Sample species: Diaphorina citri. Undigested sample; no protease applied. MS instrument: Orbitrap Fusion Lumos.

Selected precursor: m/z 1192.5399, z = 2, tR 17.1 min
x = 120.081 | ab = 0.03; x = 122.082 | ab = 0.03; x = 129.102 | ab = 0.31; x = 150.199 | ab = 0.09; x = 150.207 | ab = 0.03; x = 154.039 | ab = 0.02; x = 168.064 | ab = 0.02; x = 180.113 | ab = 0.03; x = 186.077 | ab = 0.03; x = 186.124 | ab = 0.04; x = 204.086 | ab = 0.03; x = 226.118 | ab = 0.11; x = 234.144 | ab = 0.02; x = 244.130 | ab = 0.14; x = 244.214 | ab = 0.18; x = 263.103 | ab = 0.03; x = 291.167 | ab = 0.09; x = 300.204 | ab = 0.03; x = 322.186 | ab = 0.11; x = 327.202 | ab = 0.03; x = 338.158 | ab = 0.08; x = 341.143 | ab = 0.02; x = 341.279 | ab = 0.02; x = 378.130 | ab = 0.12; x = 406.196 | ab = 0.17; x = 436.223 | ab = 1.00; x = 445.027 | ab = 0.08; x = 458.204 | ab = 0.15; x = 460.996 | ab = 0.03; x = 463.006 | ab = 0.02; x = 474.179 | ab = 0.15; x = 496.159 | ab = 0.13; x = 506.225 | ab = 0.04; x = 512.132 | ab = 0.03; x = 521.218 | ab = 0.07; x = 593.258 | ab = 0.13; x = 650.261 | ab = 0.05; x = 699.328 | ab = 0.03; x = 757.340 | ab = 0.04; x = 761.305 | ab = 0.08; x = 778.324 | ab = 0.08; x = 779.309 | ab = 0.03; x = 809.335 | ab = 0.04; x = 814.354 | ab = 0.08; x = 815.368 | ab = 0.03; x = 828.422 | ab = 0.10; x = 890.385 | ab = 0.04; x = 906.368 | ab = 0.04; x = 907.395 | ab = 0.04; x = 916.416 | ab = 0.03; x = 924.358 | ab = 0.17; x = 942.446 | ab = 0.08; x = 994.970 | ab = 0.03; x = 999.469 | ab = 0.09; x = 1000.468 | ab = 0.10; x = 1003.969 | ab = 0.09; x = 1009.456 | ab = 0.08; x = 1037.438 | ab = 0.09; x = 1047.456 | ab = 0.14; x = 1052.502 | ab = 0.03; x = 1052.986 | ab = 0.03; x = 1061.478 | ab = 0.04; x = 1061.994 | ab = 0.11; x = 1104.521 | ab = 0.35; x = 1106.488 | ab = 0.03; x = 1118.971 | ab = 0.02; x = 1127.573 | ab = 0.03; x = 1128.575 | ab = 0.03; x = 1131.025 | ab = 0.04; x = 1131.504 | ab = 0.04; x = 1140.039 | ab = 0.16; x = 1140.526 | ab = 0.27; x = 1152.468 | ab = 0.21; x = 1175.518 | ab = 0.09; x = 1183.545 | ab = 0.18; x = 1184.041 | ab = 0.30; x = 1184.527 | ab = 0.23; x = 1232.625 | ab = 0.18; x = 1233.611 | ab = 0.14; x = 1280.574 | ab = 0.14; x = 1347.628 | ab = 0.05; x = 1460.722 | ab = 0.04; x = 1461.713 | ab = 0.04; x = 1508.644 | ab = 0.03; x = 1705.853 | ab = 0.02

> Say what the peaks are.
234.144 = y_2 | 291.167 = y_3 | 406.196 = y_4 | 521.218 = y_5 | 650.261 = y_6 | 778.324 = y_7 | 1104.521 = y_10 | 1232.625 = y_11 | 1347.628 = y_12 | 1460.722 = y_13 | 1003.969 = y_18++ | 1061.478 = y_19++ | 263.103 = b_2 | 378.130 = b_3 | 506.225 = b_4 | 593.258 = b_5 | 809.335 = b_7 | 924.358 = b_8 | 1037.438 = b_9 | 1152.468 = b_10 | 1280.574 = b_11 | 1047.456 = b_18++ | 1140.039 = b_20++ | 761.305 = y_7-NH3 | 994.970 = y_18-H2O++ | 1052.502 = y_19-H2O++ | 1052.986 = y_19-NH3++ | 1131.025 = b_20-H2O++ | 1131.504 = b_20-NH3++ | 1183.545 = p-H2O++ | 1184.041 = p-NH3++ | 186.124 = int GK | 244.130 = int DK | 327.202 = int KPT | 699.328 = int PTKQED | 120.081 = imm F

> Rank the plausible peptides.
FDDKSSEDIDKPTKQEDDGKS (confidence 99%)

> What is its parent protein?
Uncharacterized protein LOC103510915 (LOC103510915, A0A3Q0IWI7), residues 296 to 316.